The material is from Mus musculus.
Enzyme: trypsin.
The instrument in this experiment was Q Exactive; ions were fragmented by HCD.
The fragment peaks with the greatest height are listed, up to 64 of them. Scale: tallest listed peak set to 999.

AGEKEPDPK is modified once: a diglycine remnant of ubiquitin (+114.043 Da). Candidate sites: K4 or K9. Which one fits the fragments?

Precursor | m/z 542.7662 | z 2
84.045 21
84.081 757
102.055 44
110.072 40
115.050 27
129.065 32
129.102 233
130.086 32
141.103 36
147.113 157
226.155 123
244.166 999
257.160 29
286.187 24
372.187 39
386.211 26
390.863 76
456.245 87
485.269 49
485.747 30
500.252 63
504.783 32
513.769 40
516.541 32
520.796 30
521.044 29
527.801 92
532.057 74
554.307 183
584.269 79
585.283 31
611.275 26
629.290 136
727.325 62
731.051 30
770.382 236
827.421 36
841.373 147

Compatible with y1 at 147.113, y2 at 244.166 and b7 at 841.373: K4. Not compatible: K9. The site is K4, that is, AGEK(gg)EPDPK.

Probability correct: 99%
Annotated peaks:
| m/z | ion |
|---|---|
| 84.05 | immonium E-18 |
| 84.08 | immonium K-17 |
| 102.06 | immonium E |
| 129.07 | b2 |
| 129.10 | y1-18 |
| 130.09 | y1-17 |
| 147.11 | y1 |
| 226.16 | y2-18 |
| 244.17 | y2 |
| 372.19 | internal EK(gg) |
| 456.25 | y4 |
| 500.25 | b4 |
| 584.27 | internal K(gg)EPD |
| 585.28 | y5 |
| 611.28 | b5-18 |
| 629.29 | b5 |
| 827.42 | y6 |
| 841.37 | b7 |